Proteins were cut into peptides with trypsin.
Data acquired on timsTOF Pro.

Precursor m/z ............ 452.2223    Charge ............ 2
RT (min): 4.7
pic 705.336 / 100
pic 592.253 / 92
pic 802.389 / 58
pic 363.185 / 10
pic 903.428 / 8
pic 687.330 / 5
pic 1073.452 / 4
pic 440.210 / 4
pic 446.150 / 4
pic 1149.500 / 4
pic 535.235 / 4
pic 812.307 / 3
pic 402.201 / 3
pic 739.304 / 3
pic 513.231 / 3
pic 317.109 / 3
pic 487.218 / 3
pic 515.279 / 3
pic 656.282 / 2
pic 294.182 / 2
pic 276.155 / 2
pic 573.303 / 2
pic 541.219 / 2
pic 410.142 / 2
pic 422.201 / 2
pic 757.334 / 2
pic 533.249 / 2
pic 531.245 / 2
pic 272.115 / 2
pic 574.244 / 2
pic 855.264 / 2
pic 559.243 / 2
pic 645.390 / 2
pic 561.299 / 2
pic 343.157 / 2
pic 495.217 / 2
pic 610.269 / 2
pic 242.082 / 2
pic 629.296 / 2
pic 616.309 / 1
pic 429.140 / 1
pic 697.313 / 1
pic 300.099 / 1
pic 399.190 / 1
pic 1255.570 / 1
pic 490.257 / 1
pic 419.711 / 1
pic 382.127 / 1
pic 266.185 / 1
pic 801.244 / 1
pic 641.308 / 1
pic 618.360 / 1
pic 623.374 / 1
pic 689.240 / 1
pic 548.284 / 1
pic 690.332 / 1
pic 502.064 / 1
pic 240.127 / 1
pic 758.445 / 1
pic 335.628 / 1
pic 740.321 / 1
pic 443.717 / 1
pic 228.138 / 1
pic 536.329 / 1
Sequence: TPLGGDSEK
Posterior probability: 99%
Runners-up: -
Molecular formula: C37H62N10O16 | Calculated monoisotopic mass: 902.4345 Da | Intensity explained: 74% | Backbone bonds with an ion: 7 of 8 | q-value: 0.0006 | Measured neutral mass: 902.430 Da | Specificity: one end was not made by the enzyme | Residues the ladder does not order: G5-D6
Annotation: 276.155: y2 | 294.182: b3-H2O | 317.109: internal-GGDS | 343.157: internal-LGGD | 363.185: y3 | 440.210: internal-PLGGD | 535.235: y5 | 574.244: y6-H2O | 592.253: y6 | 687.330: y7-H2O | 705.336: y7 | 757.334: b8 | 802.389: y8